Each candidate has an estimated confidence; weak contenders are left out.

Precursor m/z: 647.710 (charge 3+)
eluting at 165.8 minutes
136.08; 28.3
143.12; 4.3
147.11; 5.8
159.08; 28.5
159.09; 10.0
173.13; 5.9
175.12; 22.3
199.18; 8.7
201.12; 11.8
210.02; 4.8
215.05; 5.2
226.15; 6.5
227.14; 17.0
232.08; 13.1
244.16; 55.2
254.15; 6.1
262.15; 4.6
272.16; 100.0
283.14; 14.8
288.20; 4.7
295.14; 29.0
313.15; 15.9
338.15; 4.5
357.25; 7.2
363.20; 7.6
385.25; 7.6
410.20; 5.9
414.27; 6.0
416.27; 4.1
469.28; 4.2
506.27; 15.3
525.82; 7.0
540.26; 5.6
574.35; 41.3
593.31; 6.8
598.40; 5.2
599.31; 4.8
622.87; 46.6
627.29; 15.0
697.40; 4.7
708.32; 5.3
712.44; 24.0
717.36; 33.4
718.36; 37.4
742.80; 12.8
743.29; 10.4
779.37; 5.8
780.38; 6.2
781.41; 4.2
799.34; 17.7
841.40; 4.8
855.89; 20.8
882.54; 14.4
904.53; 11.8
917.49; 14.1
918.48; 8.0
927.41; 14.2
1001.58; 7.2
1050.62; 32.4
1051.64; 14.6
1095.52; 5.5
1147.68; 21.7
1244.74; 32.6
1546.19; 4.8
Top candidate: SALLPSQPPPAAVNALGLPK (firm)
Modified residues: none
Formula: C89H149N23O25
Cleavages seen: 13 of 19
Precursor neutral mass: 1940.108 Da
Order not shown by the fragments: S1-A2, P5-Q7, P10-A11, A12-V13, A15-L16
Peak labels:
147.11  y1
159.08  b2
226.15  y2-H2O
227.14  y2-NH3
244.16  y2
254.15  b3-H2O
272.16  b3
295.14  internal-PSQ-H2O
313.15  internal-PSQ
357.25  y3
363.20  internal-PPPA
385.25  b4
410.20  internal-PSQP
414.27  y4
525.82  y11^2
574.35  y12^2
598.40  y6
622.87  y13^2
712.44  y7
882.54  y9
1050.62  y11
1147.68  y12
1244.74  y13

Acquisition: The sample is from Homo sapiens. The spectra were recorded with HCD fragmentation.